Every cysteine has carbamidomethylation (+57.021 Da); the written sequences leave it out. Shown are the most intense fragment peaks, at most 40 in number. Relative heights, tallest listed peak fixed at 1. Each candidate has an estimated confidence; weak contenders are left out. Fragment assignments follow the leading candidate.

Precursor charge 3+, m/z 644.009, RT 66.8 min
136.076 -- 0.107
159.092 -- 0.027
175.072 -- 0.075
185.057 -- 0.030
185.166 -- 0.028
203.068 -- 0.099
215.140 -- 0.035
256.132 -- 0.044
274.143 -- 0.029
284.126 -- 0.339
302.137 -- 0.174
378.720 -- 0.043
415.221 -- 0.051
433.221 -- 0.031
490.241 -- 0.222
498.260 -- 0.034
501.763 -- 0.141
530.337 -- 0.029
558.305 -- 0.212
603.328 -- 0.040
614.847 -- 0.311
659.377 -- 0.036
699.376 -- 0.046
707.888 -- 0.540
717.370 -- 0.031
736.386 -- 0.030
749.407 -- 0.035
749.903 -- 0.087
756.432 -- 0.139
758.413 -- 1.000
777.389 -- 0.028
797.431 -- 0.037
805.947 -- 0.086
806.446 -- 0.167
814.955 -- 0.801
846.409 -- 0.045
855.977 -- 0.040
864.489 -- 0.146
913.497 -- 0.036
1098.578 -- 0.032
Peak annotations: 433.221 y4; 490.241 y5 +G; 603.328 y6 +L; 717.370 y7 +N; 846.409 y8 +E; 501.763 y9++ +R; 558.305 y10++ +L; 614.847 y11++ +L; 707.888 y12++ +W; 758.413 y13++ +T; 814.955 y14++ +L; 864.489 y15++ +V; 203.068 b2 +DS; 302.137 b3 +V; 415.221 b4 +L; 749.407 b13++; 1098.578 y10-NH3; 699.376 y12-NH3++; 749.903 y13-NH3++; 805.947 y14-H2O++; 806.446 y14-NH3++; 855.977 y15-NH3++; 185.057 b2-H2O; 284.126 b3-H2O; 498.260 b5-H2O; 797.431 b7-H2O; 175.072 a2; 274.143 a3; 215.140 internal-LT; 159.092 imm W
Proposed sequence: DSVLTWLLRENLGGNSR [0.99]
Mods: none
Chemical formula: C83H136N26O27
Calculated mass: 1929.0068 Da
Bonds covered: 12 of 16
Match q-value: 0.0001

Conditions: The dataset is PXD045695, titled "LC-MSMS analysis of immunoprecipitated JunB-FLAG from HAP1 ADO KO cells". The biological source of the sample is Homo sapiens. Sample conditions: strain: HAP1; material: cells; genotype: ADO knockout, transfected with JUNB-FLAG plasmid; health: chronic myelogenous leukemia derived cell line; treatment: non-targeting control siRNA; dose: 25 nM siRNA; medium: IMDM; extract: JUNB-FLAG immunoprecipitation (Flag-Trap), Arg-C digest. Instrument and fragmentation method: Orbitrap Eclipse, HCD.